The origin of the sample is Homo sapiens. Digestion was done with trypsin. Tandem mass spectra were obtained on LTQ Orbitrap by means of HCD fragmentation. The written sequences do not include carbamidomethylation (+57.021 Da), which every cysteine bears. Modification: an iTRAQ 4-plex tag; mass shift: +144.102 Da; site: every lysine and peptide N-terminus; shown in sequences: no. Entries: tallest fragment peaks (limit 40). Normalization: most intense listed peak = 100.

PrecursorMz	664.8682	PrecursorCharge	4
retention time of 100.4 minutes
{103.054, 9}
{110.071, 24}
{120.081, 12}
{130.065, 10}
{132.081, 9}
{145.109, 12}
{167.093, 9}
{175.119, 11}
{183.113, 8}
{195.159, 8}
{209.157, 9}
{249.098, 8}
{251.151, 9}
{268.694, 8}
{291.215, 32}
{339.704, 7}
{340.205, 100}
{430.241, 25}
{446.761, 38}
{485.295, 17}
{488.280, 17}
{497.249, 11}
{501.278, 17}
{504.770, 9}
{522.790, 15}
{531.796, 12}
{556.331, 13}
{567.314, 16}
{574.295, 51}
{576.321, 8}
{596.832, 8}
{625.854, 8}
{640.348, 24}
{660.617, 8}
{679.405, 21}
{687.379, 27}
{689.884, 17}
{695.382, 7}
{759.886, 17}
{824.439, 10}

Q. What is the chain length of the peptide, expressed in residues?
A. A total of 21 residues.

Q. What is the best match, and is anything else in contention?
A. KFDVNTSAVQVLIEHIGNLDR
Est. probability: 99%

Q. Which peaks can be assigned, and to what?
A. Imm-H = 110.07, Imm-F = 120.08, tag ion = 145.11, y1 = 175.12, b1++ = 209.16, internal HI = 251.15, b3++ = 340.21, b5++ = 446.76, b6-H2O++ = 488.28, b7-H2O++ = 531.80, b8-H2O++ = 567.31, y5 = 574.30, b8++ = 576.32, b9++ = 625.85, prec-NH3++++ = 660.62, b3 = 679.41, y6 = 687.38, b10++ = 689.88, y12-NH3++ = 695.38, y7 = 824.44

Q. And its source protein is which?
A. Clathrin heavy chain 1 (CLTC, Q00610), residues 1074 to 1094.

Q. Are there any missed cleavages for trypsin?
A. 1 missed: after K1.

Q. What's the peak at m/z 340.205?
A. m/z 340.205 = b3++; the first 3 residues (KFD), charge 2+.